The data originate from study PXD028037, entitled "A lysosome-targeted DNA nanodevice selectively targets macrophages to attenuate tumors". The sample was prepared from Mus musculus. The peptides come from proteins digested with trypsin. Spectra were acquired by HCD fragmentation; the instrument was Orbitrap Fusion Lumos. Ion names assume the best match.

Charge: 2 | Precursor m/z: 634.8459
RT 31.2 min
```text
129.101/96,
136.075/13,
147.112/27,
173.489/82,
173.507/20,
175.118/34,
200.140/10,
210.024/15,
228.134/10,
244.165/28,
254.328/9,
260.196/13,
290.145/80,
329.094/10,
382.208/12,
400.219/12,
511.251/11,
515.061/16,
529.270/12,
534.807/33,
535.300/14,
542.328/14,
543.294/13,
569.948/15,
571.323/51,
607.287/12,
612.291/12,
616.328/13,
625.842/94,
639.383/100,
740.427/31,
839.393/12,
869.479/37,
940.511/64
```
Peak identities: y1 +K 147.112, y2 +I 260.196, y5 +GPQ 542.328, y6 +P 639.383, y7 +T 740.427, y8 +E 869.479, y9 +A 940.511, y10^2+ +K 534.807, b4 400.219, b5 +E 529.270, y1-18 129.101, b4-18 382.208, b5-18 511.251, b6-18 612.291, prec-18^2+ 625.842, int. AK 200.140
Shortlist: {"EAKAETPGPQIK": "near certain"}
Modified residues: none; Monoisotopic mass: 1267.6772 Da; Bond coverage: 8 of 11; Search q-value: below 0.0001; From protein: Nuclear migration protein nudC (Nudc, O35685); Location: 94-105; Organism: Mus musculus